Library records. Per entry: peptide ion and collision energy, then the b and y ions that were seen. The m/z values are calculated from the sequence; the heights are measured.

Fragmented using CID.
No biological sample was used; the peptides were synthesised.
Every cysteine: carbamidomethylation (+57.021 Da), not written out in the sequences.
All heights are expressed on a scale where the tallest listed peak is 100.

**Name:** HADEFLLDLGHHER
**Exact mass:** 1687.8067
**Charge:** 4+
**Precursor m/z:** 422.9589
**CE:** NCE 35
MZ, Int., Annotation
175.119, 1, y1
193.431, 1, y4^3+
209.103, 1, b2
212.438, 1, y5^3+
221.114, 1, y3^2+
227.090, 1, b4^2+
250.133, 1, y6^3+
288.475, 1, y7^3+
289.643, 1, y4^2+
300.624, 5, b5^2+
304.162, 1, y2
318.154, 7, y5^2+
324.130, 1, b3
326.170, 26, y8^3+
357.166, 13, b6^2+
363.865, 20, y9^3+
374.696, 10, y6^2+
412.888, 2, y10^3+
413.708, 10, b7^2+
416.872, 1, b11^3+
432.210, 33, y7^2+
441.220, 2, y3
453.173, 16, b4
455.902, 1, y11^3+
462.558, 1, b12^3+
471.222, 1, b8^2+
488.752, 100, y8^2+
494.244, 1, y12^3+
505.572, 1, b13^3+
527.764, 1, b9^2+
545.294, 24, y9^2+
556.275, 1, b10^2+
578.279, 1, y4
600.241, 48, b5
618.828, 1, y10^2+
635.301, 1, y5
683.349, 1, y11^2+
693.333, 1, b12^2+
713.325, 19, b6
748.385, 1, y6
776.381, 1, y13^2+
826.409, 1, b7
863.412, 1, y7
941.436, 1, b8
1236.648, 1, y10

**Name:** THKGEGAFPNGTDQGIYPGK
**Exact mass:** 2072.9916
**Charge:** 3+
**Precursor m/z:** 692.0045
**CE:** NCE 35
MZ, Int., Annotation
204.134, 2, y2
239.114, 4, b2
277.140, 1, b5^2+
289.171, 1, y5^2+
301.187, 42, y3
341.169, 5, b7^2+
367.209, 2, b3
381.711, 1, y7^2+
414.704, 14, b8^2+
424.230, 1, b4
439.224, 2, y8^2+
463.230, 6, b9^2+
464.250, 39, y4
518.259, 2, y10^2+
520.251, 8, b10^2+
553.273, 6, b5
575.280, 4, y11^2+
577.334, 5, y5
599.286, 12, b12^2+
610.294, 4, b6
623.807, 83, y12^2+
634.356, 16, y6
656.799, 26, b13^2+
681.331, 27, b7
697.341, 1, y13^2+
720.829, 10, b14^2+
749.339, 5, b15^2+
761.370, 3, y15^2+
762.414, 14, y7
805.882, 69, b16^2+
828.400, 79, b8
854.402, 3, y17^2+
877.441, 10, y8
887.413, 100, b17^2+
918.450, 15, y18^2+
925.453, 1, b9
964.450, 6, b19^2+
978.489, 8, y9
1035.510, 13, y10
1039.496, 3, b10
1096.517, 1, b11
1149.553, 5, y11
1197.565, 1, b12
1246.606, 9, y12
1312.592, 1, b13

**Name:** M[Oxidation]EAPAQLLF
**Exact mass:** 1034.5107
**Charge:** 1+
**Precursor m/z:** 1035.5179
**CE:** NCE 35
MZ, Int., Annotation
348.122, 3, b3
392.254, 1, y3
445.175, 1, b4
516.212, 3, b5
520.313, 2, y4
591.350, 1, y5
644.271, 11, b6
688.403, 71, y6
757.355, 55, b7
759.440, 23, y7
870.439, 100, b8
888.483, 1, y8

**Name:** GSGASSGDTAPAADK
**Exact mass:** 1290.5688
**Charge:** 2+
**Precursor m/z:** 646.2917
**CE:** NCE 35
MZ, Int., Annotation
262.140, 33, y2
273.119, 31, b4
333.177, 37, y3
360.151, 44, b5
404.214, 13, y4
423.204, 12, y9^2+
501.267, 100, y5
510.236, 45, y11^2+
545.754, 24, y12^2+
572.304, 72, y6
619.232, 62, b8
673.352, 42, y7
788.378, 32, y8
791.317, 55, b10
845.400, 67, y9
888.369, 16, b11
932.432, 93, y10
1019.464, 92, y11
1030.444, 65, b13
1145.471, 19, b14
1147.523, 16, y13

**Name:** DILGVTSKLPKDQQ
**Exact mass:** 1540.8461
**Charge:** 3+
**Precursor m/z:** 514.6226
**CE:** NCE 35
MZ, Int., Annotation
147.076, 1, y1
229.118, 20, b2
275.135, 1, y2
308.158, 11, y5^2+
342.202, 7, b3
364.701, 1, y6^2+
390.162, 1, y3
399.224, 3, b4
407.737, 22, b8^2+
428.748, 2, y7^2+
464.279, 30, b9^2+
472.264, 4, y8^2+
498.292, 12, b5
518.257, 1, y4
522.788, 9, y9^2+
572.322, 6, y10^2+
576.853, 1, b11^2+
599.340, 4, b6
600.833, 33, y11^2+
615.310, 57, y5
657.375, 100, y12^2+
686.372, 1, b7
698.396, 21, b13^2+
713.917, 1, y13^2+
728.394, 2, y6
814.467, 21, b8
856.489, 1, y7
927.551, 5, b9
943.521, 1, y8
1024.604, 1, b10
1152.699, 1, b11
1267.726, 1, b12

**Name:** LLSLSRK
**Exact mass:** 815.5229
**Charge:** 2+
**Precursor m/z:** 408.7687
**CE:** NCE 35
MZ, Int., Annotation
147.113, 1, y1
227.175, 23, b2
252.169, 1, y4^2+
295.685, 27, y5^2+
303.214, 1, y2
314.207, 5, b3
335.716, 1, b6^2+
352.227, 15, y6^2+
390.246, 12, y3
427.292, 1, b4
503.330, 9, y4
514.324, 1, b5
590.362, 100, y5
670.425, 4, b6
703.446, 4, y6

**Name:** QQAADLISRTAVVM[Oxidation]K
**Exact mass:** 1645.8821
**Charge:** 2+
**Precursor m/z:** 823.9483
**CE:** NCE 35
MZ, Int., Annotation
257.124, 5, b2
294.148, 46, y2
328.162, 6, b3
393.217, 55, y3
399.199, 5, b4
454.255, 3, y8^2+
492.267, 30, b9^2+
492.285, 30, y4
514.226, 24, b5
563.322, 19, y5
567.339, 63, y10^2+
578.309, 10, b11^2+
627.310, 23, b6
627.844, 23, b12^2+
660.371, 11, y12^2+
664.370, 23, y6
677.378, 46, b13^2+
695.890, 28, y13^2+
740.394, 17, b7
750.896, 100, b14^2+
827.426, 2, b8
907.503, 63, y8
983.527, 11, b9
1020.587, 33, y9
1084.575, 14, b10
1133.671, 90, y10
1155.612, 38, b11
1248.698, 28, y11
1254.680, 89, b12
1319.735, 20, y12
1353.749, 67, b13
1390.772, 15, y13
1500.784, 8, b14
1518.831, 3, y14

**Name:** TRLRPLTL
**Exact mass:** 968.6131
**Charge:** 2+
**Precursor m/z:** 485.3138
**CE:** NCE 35
MZ, Int., Annotation
233.150, 44, y2
258.156, 21, b2
264.174, 11, b4^2+
300.197, 1, y5^2+
356.739, 1, y6^2+
369.243, 25, b6^2+
371.240, 6, b3
419.767, 85, b7^2+
434.790, 29, y7^2+
443.286, 52, y4
527.341, 43, b4
599.388, 24, y5
624.394, 1, b5
712.472, 100, y6
737.478, 1, b6
838.526, 4, b7

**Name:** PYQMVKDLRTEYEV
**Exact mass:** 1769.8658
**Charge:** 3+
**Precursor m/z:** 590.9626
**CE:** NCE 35
MZ, Int., Annotation
247.129, 1, y2
261.123, 1, b2
374.197, 1, b6^2+
389.182, 2, b3
410.192, 1, y3
431.710, 2, b7^2+
455.237, 1, y7^2+
488.252, 2, b8^2+
512.751, 2, y8^2+
520.222, 3, b4
539.235, 3, y4
566.303, 2, b9^2+
576.798, 2, y9^2+
616.826, 1, b10^2+
619.291, 2, b5
626.333, 1, y10^2+
640.282, 1, y5
681.348, 6, b11^2+
691.853, 2, y11^2+
747.386, 6, b6
755.882, 11, y12^2+
762.879, 20, b12^2+
796.384, 1, y6
827.401, 100, b13^2+
837.414, 6, y13^2+
862.413, 1, b7
909.468, 1, y7
975.497, 1, b8
1024.495, 1, y8
1131.598, 1, b9
1152.589, 1, y9

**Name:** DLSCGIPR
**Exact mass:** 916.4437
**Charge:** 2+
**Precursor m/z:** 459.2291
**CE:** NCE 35
MZ, Int., Annotation
175.119, 6, y1
229.118, 26, b2
272.172, 100, y2
301.658, 5, y5^2+
316.150, 16, b3
345.174, 30, y6^2+
385.256, 9, y3
401.716, 7, y7^2+
442.277, 65, y4
476.181, 6, b4
533.202, 4, b5
602.308, 29, y5
646.286, 62, b6
689.340, 82, y6
743.339, 3, b7
802.424, 1, y7